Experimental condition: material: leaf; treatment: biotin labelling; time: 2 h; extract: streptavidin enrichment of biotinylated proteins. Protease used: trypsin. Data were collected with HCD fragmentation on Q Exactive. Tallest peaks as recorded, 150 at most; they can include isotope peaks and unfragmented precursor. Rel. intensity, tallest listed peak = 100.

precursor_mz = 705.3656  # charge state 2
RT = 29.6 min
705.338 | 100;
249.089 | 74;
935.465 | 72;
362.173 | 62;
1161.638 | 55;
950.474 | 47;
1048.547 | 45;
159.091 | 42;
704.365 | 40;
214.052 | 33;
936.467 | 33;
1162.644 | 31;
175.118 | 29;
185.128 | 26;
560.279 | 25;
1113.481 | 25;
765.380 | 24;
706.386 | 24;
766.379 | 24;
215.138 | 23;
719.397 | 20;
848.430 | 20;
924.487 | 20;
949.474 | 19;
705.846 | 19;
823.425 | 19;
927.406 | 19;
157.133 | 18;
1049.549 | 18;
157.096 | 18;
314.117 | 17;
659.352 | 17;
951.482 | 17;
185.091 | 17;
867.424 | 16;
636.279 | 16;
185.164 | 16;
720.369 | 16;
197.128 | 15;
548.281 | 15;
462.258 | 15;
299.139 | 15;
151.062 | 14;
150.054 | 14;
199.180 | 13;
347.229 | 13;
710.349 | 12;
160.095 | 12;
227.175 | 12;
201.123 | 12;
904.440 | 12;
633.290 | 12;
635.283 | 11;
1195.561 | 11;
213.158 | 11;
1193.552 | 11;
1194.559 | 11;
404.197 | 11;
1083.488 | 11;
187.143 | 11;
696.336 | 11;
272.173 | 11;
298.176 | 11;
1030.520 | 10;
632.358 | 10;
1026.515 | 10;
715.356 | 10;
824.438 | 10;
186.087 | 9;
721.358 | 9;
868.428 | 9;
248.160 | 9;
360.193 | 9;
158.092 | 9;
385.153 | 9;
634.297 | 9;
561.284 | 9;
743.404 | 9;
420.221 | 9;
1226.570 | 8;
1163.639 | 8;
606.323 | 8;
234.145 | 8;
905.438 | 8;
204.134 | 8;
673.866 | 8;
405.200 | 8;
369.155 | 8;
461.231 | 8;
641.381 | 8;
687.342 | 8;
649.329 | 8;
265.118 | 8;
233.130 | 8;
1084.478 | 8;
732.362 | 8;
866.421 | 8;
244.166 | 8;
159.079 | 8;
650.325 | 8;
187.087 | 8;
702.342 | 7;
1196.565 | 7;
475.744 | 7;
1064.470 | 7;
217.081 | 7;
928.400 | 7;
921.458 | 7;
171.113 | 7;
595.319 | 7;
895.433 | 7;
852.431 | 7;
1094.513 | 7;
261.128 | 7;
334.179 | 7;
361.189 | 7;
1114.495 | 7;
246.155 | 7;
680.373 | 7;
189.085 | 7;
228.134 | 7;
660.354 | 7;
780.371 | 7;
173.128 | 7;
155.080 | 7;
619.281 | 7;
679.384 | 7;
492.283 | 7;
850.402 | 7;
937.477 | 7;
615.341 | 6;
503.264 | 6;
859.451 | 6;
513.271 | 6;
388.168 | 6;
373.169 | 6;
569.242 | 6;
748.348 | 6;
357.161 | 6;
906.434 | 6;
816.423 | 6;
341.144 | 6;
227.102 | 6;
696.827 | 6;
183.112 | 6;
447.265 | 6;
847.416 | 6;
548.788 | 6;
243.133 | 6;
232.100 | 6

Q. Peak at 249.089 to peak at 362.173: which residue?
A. Spacing 113.084 -> leucine or isoleucine (L/I), residue mass 113.084.

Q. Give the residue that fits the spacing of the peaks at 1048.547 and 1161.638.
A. Delta = 113.091; match: leucine or isoleucine (L/I) (residue mass 113.084).

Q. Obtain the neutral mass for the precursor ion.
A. 1408.717 Da, which is the difference m/z − 1.00728 multiplied by 2.

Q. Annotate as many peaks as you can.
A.
ion	m/z
b_2	249.089
y_9	935.465
b_3	362.173
y_11	1161.638
y_10	1048.547
y_9 13C	936.467
y_11 13C	1162.644
y_7	719.397
y_8	848.430
y_10 13C	1049.549
b_2-CH4SO	185.091
y_4	462.258
y_3	347.229
b_3-CH4SO	298.176
y_6	632.358
y_7++	360.193
y_11 13C2	1163.639
y_2	234.145
a_3	334.179
y_9 13C2	937.477
y_6-NH3	615.341
SGID internal	373.169

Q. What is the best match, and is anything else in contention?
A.
#1 TM(+15.99)LLSESGIDLSK | 99%

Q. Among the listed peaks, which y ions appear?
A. y2, y3, y4, y6, y7, y8, y9, y10 and y11.

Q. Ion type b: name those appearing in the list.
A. b2 and b3.